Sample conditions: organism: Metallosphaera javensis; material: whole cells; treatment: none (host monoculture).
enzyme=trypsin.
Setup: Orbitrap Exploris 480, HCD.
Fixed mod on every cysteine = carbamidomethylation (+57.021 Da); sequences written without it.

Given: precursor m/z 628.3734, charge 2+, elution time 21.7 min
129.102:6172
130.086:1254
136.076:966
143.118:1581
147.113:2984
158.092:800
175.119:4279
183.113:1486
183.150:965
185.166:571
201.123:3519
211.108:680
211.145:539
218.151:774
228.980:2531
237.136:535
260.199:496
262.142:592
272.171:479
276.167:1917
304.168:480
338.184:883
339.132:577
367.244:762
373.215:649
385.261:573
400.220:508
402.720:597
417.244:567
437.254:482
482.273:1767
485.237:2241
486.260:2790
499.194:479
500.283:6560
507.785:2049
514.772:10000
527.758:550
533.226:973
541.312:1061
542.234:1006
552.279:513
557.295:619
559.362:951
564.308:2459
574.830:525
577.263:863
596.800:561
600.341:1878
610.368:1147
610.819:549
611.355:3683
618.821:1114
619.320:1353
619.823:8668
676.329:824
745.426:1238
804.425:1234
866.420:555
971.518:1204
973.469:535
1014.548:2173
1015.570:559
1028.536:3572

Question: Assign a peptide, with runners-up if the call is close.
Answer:
  KIPLKVEGDTR (98%)

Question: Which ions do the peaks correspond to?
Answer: 175.12 -> y1, 276.17 -> y2, 577.26 -> y5, 676.33 -> y6, 804.43 -> y7, 402.72 -> y7(2+), 1014.55 -> y9, 507.79 -> y9(2+), 541.31 -> b10(2+), 158.09 -> y1-NH3, 482.27 -> b9-NH3(2+)

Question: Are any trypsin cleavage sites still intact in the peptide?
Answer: The enzyme failed to cut after K1 and K5, giving a count of 2.